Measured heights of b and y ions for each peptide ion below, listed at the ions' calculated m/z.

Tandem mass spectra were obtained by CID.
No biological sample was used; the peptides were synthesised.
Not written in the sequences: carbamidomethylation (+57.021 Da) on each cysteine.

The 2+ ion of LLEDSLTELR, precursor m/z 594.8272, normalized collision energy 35
175.119: 20 <y1+>
227.175: 230 <b2+>
288.203: 120 <y2+>
356.218: 70 <b3+>
417.246: 150 <y3+>
471.245: 90 <b4+>
481.743: 50 <y8++>
518.293: 310 <y4+>
538.285: 60 <y9++>
558.277: 60 <b5+>
631.377: 120 <y5+>
671.361: 120 <b6+>
718.409: 160 <y6+>
772.409: 50 <b7+>
833.436: 310 <y7+>
901.451: 50 <b8+>
962.479: 999 <y8+>
1014.535: 40 <b9+>
1075.563: 30 <y9+>

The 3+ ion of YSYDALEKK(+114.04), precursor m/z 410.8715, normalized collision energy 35
195.129: 40 <y2++>
251.103: 420 <b2+>
259.650: 70 <y3++>
261.156: 160 <y1+>
316.192: 210 <y4++>
351.711: 170 <y5++>
389.251: 819 <y2+>
414.166: 10 <b3+>
485.729: 529 <b8++>
490.756: 879 <y7++>
518.293: 999 <y3+>
529.193: 270 <b4+>
534.272: 689 <y8++>
600.230: 639 <b5+>
631.377: 140 <y4+>
702.414: 80 <y5+>
713.314: 60 <b6+>
817.441: 40 <y6+>
842.357: 50 <b7+>

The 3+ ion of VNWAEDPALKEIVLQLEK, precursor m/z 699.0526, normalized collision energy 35
214.119: 57 <b2+>
400.198: 113 <b3+>
471.235: 38 <b4+>
517.298: 57 <y4+>
550.340: 38 <y9++>
600.278: 19 <b5+>
606.882: 38 <y10++>
627.312: 132 <b11++>
630.382: 94 <y5+>
683.854: 75 <b12++>
690.927: 132 <y12++>
715.305: 38 <b6+>
729.451: 189 <y6+>
733.388: 57 <b13++>
748.440: 170 <y13++>
789.930: 38 <b14++>
812.961: 339 <y14++>
842.535: 38 <y7+>
848.480: 999 <y15++>
853.959: 38 <b15++>
910.501: 38 <b16++>
941.520: 886 <y16++>
971.577: 38 <y8+>
975.023: 57 <b17++>
996.479: 38 <b9+>
998.541: 132 <y17++>
1253.616: 19 <b11+>

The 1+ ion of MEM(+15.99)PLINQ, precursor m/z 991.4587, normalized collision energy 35
374.203: 20 <y3+>
408.126: 40 <b3+>
487.287: 10 <y4+>
584.340: 609 <y5+>
618.263: 140 <b5+>
731.376: 999 <y6+>
845.390: 320 <b7+>

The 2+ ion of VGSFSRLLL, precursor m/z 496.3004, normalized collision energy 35
157.097: 44 <b2+>
244.129: 77 <b3+>
245.186: 154 <y2+>
358.270: 33 <y3+>
374.211: 77 <b7++>
391.198: 110 <b4+>
418.255: 604 <y7++>
430.753: 999 <b8++>
446.766: 77 <y8++>
478.230: 692 <b5+>
514.371: 165 <y4+>
601.403: 615 <y5+>
634.331: 88 <b6+>
747.415: 209 <b7+>
748.472: 165 <y6+>
835.504: 154 <y7+>
860.499: 450 <b8+>
892.525: 121 <y8+>

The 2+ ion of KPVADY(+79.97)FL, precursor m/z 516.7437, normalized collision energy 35
226.155: 70 <b2+>
279.170: 140 <y2+>
325.223: 50 <b3+>
377.662: 80 <b6++>
396.261: 20 <b4+>
451.196: 180 <b7++>
511.287: 80 <b5+>
637.227: 60 <y4+>
708.264: 220 <y5+>
754.317: 210 <b6+>
807.332: 50 <y6+>
901.386: 999 <b7+>
904.385: 20 <y7+>

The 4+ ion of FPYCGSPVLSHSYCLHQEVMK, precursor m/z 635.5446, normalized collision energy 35
245.128: 62 <b2+>
278.153: 42 <y2+>
377.222: 62 <y3+>
386.195: 62 <y6++>
408.192: 62 <b3+>
477.888: 333 <y11+++>
506.264: 62 <y4+>
506.899: 291 <y12+++>
522.752: 62 <y8++>
544.594: 229 <y13+++>
568.222: 83 <b4+>
577.617: 62 <y14+++>
604.284: 229 <y9++>
609.968: 270 <y15+++>
623.290: 146 <b11++>
625.244: 42 <b5+>
638.978: 21 <y16+++>
647.800: 312 <y10++>
657.985: 437 <y17+++>
666.806: 83 <b12++>
678.638: 83 <b17+++>
711.329: 479 <y18+++>
712.276: 375 <b6+>
716.329: 541 <y11++>
748.337: 125 <b13++>
754.675: 999 <b19+++>
759.845: 874 <y12++>
765.683: 624 <y19+++>
771.382: 146 <y6+>
798.355: 500 <b20+++>
809.329: 21 <b7+>
816.387: 562 <y13++>
828.353: 104 <b14++>
865.921: 83 <y14++>
884.466: 62 <y7+>
908.397: 375 <b8+>
914.448: 520 <y15++>
953.424: 42 <b16++>
957.964: 83 <y16++>
986.474: 437 <y17++>
1017.453: 21 <b17++>
1021.481: 104 <b9+>
1044.496: 83 <y8+>
1066.490: 104 <y18++>
1108.513: 42 <b10+>
1131.509: 21 <b19++>
1207.560: 42 <y9+>
1294.592: 42 <y10+>

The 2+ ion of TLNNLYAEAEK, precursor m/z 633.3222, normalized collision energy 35
215.139: 100 <b2+>
276.155: 20 <y2+>
329.182: 30 <b3+>
347.193: 100 <y3+>
443.225: 70 <b4+>
476.235: 140 <y4+>
526.256: 190 <y9++>
547.272: 340 <y5+>
556.309: 290 <b5+>
582.798: 40 <y10++>
710.336: 929 <y6+>
719.372: 60 <b6+>
790.409: 30 <b7+>
823.420: 210 <y7+>
919.452: 40 <b8+>
937.463: 250 <y8+>
990.489: 20 <b9+>
1051.505: 999 <y9+>
1119.532: 50 <b10+>